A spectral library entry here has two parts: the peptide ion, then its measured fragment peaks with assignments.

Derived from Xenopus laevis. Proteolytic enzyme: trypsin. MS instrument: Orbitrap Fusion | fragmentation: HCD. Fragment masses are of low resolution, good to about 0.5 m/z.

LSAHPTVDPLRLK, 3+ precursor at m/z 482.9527
[
626.3|100.00 = y5
313.7|80.08 = y5 2+
1038.5|62.94 = y9
129.1|55.42 = y1-H2O
296.0|36.72
529.3|28.78 = y4
413.2|23.78
1039.5|23.74 = y9 isotope
579.3|22.86
130.1|22.67
409.2|22.67 = b4
667.2|21.88 = y12 2+
578.4|21.64
519.8|21.08 = y9 2+
542.2|20.87
609.4|20.53
741.3|20.46 = y6
610.3|20.32
147.1|20.31 = y1
209.1|19.78
627.4|19.76 = y5 isotope
173.0|18.93 = a2
708.2|18.85
120.2|18.81
381.1|18.35 = a4
498.3|17.33
821.3|16.91 = b8
187.1|16.46
213.0|15.08
278.1|14.86
577.4|14.60
201.1|14.25 = b2
326.1|13.88
235.1|13.66
416.3|13.38 = y3
647.2|13.04
869.4|12.76
304.3|9.34 = b6 2+
316.1|8.96
339.7|8.66
840.3|8.32 = y7
779.4|8.07
754.3|7.93
1020.4|7.92 = y9-H2O
941.5|7.06 = y8
780.3|6.37
823.4|6.12 = y7-NH3
1040.5|5.96
822.3|5.76 = b8 isotope
923.5|5.75 = y8-H2O
709.2|5.36
883.4|4.76
1021.4|4.64 = y9-H2O isotope
910.5|3.38
942.5|2.51 = y8 isotope
943.4|2.47
1041.2|2.17
926.3|1.74
1115.4|1.33
1191.7|1.31
1104.2|1.28
1206.7|1.20
1125.3|1.13
1116.4|1.10
]
Assignment confidence: firm